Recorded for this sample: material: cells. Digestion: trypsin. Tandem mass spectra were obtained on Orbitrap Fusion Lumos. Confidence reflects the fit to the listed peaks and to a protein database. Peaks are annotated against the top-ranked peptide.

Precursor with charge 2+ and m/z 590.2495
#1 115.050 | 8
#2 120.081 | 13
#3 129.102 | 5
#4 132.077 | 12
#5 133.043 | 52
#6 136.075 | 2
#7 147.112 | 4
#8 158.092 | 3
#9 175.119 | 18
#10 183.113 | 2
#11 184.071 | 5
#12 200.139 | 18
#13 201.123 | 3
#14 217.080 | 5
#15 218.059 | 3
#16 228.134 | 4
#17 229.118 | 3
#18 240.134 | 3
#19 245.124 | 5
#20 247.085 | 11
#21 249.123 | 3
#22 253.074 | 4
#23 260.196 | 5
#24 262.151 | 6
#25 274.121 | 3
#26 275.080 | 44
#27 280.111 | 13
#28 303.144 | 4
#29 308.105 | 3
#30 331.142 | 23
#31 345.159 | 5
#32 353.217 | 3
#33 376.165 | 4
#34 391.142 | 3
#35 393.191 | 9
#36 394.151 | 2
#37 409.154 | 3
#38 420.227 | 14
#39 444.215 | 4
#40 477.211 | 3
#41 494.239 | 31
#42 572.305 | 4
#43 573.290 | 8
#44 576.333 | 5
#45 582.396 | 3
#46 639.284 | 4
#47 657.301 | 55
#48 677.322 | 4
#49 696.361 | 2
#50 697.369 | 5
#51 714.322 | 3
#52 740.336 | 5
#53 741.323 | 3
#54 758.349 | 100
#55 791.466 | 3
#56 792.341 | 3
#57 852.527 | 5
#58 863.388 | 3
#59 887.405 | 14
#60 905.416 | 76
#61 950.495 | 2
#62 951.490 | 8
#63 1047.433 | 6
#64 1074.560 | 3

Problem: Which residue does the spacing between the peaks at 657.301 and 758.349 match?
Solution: Subtraction gives 101.048, which matches the residue mass of threonine (T) (101.048).

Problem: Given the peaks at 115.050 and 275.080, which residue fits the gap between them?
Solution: The gap is 160.030, which matches cysteine (C) with carbamidomethylation, residue mass 160.031.

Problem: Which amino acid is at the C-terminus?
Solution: It is arginine (R).

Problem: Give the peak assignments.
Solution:
y(1)	175.119
y(2)	262.151
y(3)	393.191
y(4)	494.239
y(5)	657.301
y(6)	758.349
y(7)	905.416
b(2)	115.050
b(3)	275.080
y(1)-17	158.092
y(2)-17	245.124
y(3)-17	376.165
y(4)-17	477.211
y(5)-18	639.284
y(6)-18	740.336
y(6)-17	741.323
y(7)-18	887.405
y(8)-18	1047.433
a(3)	247.085
internal-GC[Carbamidomethyl]	218.059
internal-FT	249.123
internal-C[Carbamidomethyl]F-28	280.111
internal-C[Carbamidomethyl]F	308.105
internal-C[Carbamidomethyl]FT-18	391.142
internal-C[Carbamidomethyl]FT	409.154
imm. F	120.081
imm. C(cam)	133.043
imm. Y	136.075

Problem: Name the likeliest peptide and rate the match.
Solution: GGC[Carbamidomethyl]FTYTMSR
P(correct): 0.99

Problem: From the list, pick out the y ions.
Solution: y1, y2, y3, y4, y5, y6 and y7.

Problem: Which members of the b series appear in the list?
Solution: b2 and b3.

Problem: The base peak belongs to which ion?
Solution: The ion y(6) accounts for m/z 758.349: the last 6 residues (TYTMSR), charge 1+.